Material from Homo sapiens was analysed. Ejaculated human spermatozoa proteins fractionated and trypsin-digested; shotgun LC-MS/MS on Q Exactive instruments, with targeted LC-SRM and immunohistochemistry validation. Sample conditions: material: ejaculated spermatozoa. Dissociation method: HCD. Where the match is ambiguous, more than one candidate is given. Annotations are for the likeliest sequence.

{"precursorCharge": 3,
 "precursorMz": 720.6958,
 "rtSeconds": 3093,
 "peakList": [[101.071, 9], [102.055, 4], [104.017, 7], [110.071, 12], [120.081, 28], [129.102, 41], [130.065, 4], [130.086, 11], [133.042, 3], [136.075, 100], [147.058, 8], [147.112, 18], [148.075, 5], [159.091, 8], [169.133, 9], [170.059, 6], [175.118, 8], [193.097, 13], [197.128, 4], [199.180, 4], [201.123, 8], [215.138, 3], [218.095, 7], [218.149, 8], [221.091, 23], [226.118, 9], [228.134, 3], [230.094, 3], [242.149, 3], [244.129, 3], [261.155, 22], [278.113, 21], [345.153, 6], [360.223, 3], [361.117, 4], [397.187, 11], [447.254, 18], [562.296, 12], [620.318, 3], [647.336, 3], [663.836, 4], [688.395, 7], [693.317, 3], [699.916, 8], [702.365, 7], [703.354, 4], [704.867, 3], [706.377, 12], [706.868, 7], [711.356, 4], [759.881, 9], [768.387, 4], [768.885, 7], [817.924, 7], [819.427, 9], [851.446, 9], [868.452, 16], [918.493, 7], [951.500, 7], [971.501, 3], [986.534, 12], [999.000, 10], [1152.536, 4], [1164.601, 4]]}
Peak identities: immonium Q = 101.071, immonium E = 102.055, immonium F = 120.081, y1-18 = 129.102, y1-17 = 130.086, immonium Y = 136.075, y1 = 147.112, a2 = 193.097, int(TV) = 201.123, b2 = 221.091, int(VQ) = 228.134, int(QI) = 242.149, y2-17 = 244.129, y2 = 261.155, b3 = 278.113, y3 = 360.223, y4 = 447.254, y11^2+ = 647.336, y6 = 688.395, y13-17^2+ = 759.881, y13^2+ = 768.387, y13^2+ isotope = 768.885, y14^2+ = 817.924, y7 = 851.446, y15^2+ = 868.452, y18^2+ = 999.000
Peptide: YGGFTVQNEANKYQISVNK
Certainty: near certain
Precursor mass error: +0.4 ppm
Explained intensity: 62%
Backbone bonds with an ion: 13 of 18
Species: Homo sapiens
Measured neutral mass: 2159.066 Da
Residues the ladder does not order: Q7-N8, E9-K12, Q14-I15